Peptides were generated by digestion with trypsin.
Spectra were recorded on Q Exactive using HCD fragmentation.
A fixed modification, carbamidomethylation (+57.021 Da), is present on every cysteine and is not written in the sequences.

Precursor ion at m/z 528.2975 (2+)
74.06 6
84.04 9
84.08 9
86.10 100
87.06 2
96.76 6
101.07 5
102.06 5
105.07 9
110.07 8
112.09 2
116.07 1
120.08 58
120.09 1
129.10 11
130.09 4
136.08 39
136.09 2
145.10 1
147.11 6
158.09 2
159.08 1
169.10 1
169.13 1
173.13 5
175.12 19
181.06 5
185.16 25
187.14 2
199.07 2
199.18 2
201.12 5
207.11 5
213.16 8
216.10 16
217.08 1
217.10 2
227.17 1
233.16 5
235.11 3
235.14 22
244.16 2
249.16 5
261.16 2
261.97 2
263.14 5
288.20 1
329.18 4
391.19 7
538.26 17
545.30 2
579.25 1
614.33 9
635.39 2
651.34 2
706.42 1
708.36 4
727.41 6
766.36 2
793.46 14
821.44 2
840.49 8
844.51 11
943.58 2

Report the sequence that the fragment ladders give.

From precursor m/z 528.2975 and charge 2+, the neutral mass comes to 1054.580 Da.

Stepping through the y ions from the C-terminus, beginning from water plus a proton (19.018):
y1 175.12: +156.10 = R
y2 288.20: +113.08 = L/I
y4 614.33: +326.13 = a mass that would fit Y + Y
y5 727.41: +113.08 = L/I
y6 840.49: +113.08 = L/I
From the last y ion to the intact peptide (MH+): 215.10 = maybe N + T, or Q + S; order not shown

The b series goes from the N-terminus, and its starting value is a proton (1.007):
b2 216.10: +215.09 = maybe N + T, or Q + S; order not shown
b3 329.18: +113.08 = L/I

Sequence with mass gaps: [gap 215.09]LL[gap 326.13]LR. Leu and Ile weigh the same, so both are written L.

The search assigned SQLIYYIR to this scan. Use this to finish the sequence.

215.09 Da is SQ, whose residues add up to 215.091.
326.13 Da is YY, whose residues add up to 326.127.
Whole peptide: calculated 1054.581 Da, measured 1054.580.

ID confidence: probable, 95%
Fragment annotation:
175.12  y(1)
288.20  y(2)
614.33  y(4)
727.41  y(5)
840.49  y(6)
216.10  b(2)
329.18  b(3)
158.09  y(1)-NH3
199.07  b(2)-NH3
84.04  imm. Q-NH3
86.10  imm. L/I
101.07  imm. Q
112.09  imm. R-NH3
136.08  imm. Y
217.10  b(2) isotope